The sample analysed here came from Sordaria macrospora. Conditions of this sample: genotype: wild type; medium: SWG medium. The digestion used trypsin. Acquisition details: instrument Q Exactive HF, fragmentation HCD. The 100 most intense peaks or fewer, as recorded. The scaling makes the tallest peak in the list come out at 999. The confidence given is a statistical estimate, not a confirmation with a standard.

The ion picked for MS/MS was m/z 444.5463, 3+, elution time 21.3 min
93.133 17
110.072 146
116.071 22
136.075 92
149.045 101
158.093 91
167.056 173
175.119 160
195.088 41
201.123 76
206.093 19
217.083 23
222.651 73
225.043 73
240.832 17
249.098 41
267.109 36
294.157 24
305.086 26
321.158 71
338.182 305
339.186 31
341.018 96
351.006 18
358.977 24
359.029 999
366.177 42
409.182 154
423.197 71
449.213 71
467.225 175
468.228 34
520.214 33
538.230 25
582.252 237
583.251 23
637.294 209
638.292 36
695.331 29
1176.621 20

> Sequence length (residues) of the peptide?
11 residues.

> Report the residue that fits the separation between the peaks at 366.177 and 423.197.
Here the gap is 57.020, a match for glycine (G) with its residue mass of 57.021.

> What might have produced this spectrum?
VEHGVDLDEYR (99%)

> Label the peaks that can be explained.
- 110.072: imm H
- 136.075: imm Y
- 158.093: y1-NH3
- 175.119: y1
- 195.088: int HG
- 201.123: a2
- 249.098: int EH-H2O
- 267.109: int EH
- 294.157: int HGV
- 321.158: y2-NH3
- 338.182: y2
- 339.186: y2 M+1
- 366.177: b3
- 409.182: int HGVD
- 423.197: b4
- 449.213: y3-H2O
- 467.225: y3
- 468.228: y3 M+1
- 582.252: y4
- 583.251: y4 M+1
- 637.294: b6
- 638.292: b6 M+1
- 695.331: y5